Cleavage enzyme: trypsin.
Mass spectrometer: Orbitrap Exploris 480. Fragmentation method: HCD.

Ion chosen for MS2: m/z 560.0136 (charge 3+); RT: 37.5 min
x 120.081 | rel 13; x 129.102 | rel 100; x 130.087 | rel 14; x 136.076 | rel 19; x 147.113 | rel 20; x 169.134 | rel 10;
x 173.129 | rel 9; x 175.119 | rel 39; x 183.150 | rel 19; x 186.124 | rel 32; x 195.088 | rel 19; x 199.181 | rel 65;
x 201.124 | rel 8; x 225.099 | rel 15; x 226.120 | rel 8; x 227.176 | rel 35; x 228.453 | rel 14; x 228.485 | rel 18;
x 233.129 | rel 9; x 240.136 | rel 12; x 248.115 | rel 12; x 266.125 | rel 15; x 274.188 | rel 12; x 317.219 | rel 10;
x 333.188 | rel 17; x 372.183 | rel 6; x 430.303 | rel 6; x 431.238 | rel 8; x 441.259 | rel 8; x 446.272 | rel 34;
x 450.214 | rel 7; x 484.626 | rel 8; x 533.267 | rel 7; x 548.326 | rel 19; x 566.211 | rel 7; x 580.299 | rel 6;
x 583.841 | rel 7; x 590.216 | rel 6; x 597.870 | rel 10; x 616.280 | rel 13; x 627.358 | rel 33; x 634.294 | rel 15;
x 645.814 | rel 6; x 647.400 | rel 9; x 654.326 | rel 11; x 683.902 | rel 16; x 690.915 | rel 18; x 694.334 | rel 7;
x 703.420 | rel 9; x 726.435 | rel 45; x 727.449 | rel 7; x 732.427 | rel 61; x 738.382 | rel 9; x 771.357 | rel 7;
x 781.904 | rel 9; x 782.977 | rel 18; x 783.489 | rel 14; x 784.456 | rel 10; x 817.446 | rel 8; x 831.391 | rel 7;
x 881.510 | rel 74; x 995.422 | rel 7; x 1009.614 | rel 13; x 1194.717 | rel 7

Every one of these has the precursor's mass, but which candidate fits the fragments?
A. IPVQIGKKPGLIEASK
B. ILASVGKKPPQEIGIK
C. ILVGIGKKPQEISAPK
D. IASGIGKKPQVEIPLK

B fits best. b and y ions matched in the spectrum: 2 for A, 14 for B, 4 for C and 2 for D.

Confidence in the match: 0.99
Peak annotations:
- y1-H2O, 129.102
- y8, 881.510
- a2, 199.181
- y14++, 726.435
- b2, 227.176
- y1, 147.113
- y15++, 782.977
- y13++, 690.915
- y1-NH3, 130.087
- y9, 1009.614
- y11++, 597.870
- y3, 317.219
- y7, 784.456
- y12++, 647.400
- y8++, 441.259
- y14+++, 484.626
- y11, 1194.717
- y4, 430.303
Probably co-isolated: HGAPSPSHPISAPQAAAAAALRR [z=4] - y1 175.119, b2 195.088, b3 266.125, b5 450.214, b7 634.294, b8 771.357